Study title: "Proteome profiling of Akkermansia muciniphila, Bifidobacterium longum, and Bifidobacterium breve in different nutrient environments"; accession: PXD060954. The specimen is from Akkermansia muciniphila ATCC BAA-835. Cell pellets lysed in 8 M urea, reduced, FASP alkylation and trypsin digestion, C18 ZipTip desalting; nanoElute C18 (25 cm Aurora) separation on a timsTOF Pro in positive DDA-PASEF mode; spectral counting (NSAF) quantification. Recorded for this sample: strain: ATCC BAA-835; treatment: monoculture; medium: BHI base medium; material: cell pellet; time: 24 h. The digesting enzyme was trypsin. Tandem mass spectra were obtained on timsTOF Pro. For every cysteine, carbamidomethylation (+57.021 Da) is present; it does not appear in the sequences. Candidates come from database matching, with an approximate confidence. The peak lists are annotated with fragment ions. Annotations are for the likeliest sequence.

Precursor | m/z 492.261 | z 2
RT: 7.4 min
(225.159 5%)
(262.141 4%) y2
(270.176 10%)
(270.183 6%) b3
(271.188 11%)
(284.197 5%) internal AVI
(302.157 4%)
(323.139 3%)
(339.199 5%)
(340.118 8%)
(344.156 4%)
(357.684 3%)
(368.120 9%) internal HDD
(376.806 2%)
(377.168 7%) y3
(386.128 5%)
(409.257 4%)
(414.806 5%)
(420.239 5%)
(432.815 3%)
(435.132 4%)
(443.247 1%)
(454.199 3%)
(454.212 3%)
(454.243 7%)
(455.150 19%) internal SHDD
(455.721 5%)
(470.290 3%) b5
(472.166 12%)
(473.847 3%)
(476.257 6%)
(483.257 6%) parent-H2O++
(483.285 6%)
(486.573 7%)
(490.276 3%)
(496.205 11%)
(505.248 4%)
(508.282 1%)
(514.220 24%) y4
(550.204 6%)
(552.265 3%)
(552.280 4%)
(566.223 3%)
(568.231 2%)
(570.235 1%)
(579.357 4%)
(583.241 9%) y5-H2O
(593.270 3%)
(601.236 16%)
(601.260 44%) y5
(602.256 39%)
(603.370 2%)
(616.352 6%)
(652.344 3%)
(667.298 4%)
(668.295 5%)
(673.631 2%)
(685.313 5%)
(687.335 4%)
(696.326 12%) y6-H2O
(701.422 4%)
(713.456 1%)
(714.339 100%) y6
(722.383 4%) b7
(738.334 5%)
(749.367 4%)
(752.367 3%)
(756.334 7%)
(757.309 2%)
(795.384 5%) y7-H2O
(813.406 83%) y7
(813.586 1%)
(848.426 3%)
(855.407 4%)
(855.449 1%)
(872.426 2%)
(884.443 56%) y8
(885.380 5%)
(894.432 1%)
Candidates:
- VAVISHDDK | 0.99
Calculated mass: 982.5084 Da | Matched intensity: 56% | From protein: Transcription termination/antitermination protein NusA (nusA, B2UQQ4) | Location: 240-248 | Observed mass: 982.507 Da | Stretches of unproven order: D8-K9